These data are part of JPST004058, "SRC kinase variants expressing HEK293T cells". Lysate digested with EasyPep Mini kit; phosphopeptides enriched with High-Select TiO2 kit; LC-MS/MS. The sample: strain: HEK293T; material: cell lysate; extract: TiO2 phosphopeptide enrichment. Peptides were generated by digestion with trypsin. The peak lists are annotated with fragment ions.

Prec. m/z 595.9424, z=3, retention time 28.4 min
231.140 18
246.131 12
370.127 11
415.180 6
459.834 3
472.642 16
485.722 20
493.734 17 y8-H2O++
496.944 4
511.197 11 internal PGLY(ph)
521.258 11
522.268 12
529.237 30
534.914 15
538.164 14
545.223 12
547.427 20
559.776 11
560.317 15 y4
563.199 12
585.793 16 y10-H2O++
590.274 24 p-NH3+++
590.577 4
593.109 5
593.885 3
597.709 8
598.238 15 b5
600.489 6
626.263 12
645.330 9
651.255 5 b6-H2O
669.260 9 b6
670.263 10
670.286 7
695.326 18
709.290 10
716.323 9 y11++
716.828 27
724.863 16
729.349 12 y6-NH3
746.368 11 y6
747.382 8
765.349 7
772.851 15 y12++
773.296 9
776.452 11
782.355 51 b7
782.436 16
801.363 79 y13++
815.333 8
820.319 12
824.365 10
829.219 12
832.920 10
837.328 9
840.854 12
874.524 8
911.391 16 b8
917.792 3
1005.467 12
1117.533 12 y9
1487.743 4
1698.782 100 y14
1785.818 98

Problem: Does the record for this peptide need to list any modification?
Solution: Yes, as follows: phosphorylation on Y5.

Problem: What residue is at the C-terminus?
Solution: Arginine, R.

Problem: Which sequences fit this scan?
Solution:
- SPGLY(ph)AIEEGEQEKR, 99%

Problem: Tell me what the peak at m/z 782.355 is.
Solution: The m/z 782.355 peak is b7, meaning the first 7 residues (SPGLYAI), charge 1+.